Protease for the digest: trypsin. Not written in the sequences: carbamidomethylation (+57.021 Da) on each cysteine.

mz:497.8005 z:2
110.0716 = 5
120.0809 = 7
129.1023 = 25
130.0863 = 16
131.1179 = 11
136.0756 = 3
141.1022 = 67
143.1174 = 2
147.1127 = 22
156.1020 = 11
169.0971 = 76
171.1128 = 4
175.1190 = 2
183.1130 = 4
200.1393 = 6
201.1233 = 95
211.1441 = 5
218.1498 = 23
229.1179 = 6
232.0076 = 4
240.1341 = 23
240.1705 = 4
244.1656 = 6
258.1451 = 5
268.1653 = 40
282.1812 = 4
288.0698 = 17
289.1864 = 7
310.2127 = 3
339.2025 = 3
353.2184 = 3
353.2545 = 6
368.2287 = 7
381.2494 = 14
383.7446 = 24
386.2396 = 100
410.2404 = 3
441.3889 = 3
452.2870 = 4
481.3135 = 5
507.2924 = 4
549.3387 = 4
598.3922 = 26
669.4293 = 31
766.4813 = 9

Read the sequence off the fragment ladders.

Precursor: m/z 497.8005; charge: 2+; neutral mass: 993.586 Da.

y-ion series, C-terminus onward, starting at 19.018 (water plus a proton):
y1 147.1127: +128.0949 = K
y2 218.1498: +71.0371 = A
y3 289.1864: +71.0366 = A
y4 386.2396: +97.0532 = P
y6 598.3922: +212.1526 = perhaps L/I + V (order unknown)
y7 669.4293: +71.0371 = A
y8 766.4813: +97.0520 = P
Last y -> MH+ (whole peptide): 228.11 = perhaps D + L/I, or E + V, or M + P (order unknown)

The steps fix [228.11]PA[212.1526]PAAK, where a mass stands for residues that they leave open.

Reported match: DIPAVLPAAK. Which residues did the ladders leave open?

Gap 228.11 -> DI (228.111)
Gap 212.1526 -> VL (212.152)
Peptide mass: 993.586 Da (calculated).

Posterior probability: 99%
Peak identities: 129.1023 -> y_1-18, 130.0863 -> y_1-17, 141.1022 -> PA-28 internal, 143.1174 -> AV-28 internal, 147.1127 -> y_1, 169.0971 -> PA internal, 171.1128 -> AV internal, 200.1393 -> y_2-18, 201.1233 -> a_2, 211.1441 -> IP internal, 218.1498 -> y_2, 229.1179 -> b_2, 240.1341 -> PAA internal, 268.1653 -> PAV internal, 282.1812 -> IPA internal, 289.1864 -> y_3, 310.2127 -> VLP internal, 353.2184 -> LPAA internal, 368.2287 -> y_4-18, 381.2494 -> IPAV internal, 383.7446 -> y_8^2, 386.2396 -> y_4, 549.3387 -> PAVLPA internal, 598.3922 -> y_6, 669.4293 -> y_7, 766.4813 -> y_8